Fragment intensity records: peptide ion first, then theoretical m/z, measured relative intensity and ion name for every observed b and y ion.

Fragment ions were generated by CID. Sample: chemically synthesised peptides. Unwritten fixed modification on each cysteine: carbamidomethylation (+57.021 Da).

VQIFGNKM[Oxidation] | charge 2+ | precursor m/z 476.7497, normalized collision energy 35
166.053 5 y1
228.134 70 b2
294.148 2 y2
341.218 28 b3
363.186 2 y6++
408.191 2 y3
427.215 7 y7++
465.213 22 y4
488.287 5 b4
545.308 1 b5
612.281 69 y5
659.351 2 b6
725.365 100 y6
787.446 7 b7

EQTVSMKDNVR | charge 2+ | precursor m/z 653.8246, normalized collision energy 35
388.230 26 y3
425.216 9 y7++
474.750 9 y8++
503.257 22 y4
525.274 43 y9++
589.303 22 y10++
631.352 30 y5
762.393 26 y6
849.425 100 y7
919.419 17 b8
948.493 26 y8
1049.541 30 y9

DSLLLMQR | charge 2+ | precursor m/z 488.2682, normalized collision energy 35
175.119 12 y1
203.066 6 b2
274.155 2 y4++
303.178 21 y2
316.150 35 b3
330.697 2 y5++
387.239 20 y6++
429.234 68 b4
430.755 15 y7++
434.218 86 y3
542.318 52 b5
547.302 100 y4
660.386 57 y5
673.359 13 b6
773.470 15 y6
801.417 12 b7

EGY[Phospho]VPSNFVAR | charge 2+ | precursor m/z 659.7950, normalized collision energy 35
246.156 4 y2
345.224 6 y3
395.714 3 y7++
430.101 5 b3
445.248 2 y8++
492.293 7 y4
529.169 14 b4
566.763 1 y9++
606.336 4 y5
693.368 3 y6
790.421 100 y7
827.297 1 b7
889.489 8 y8
974.366 1 b8
1073.434 1 b9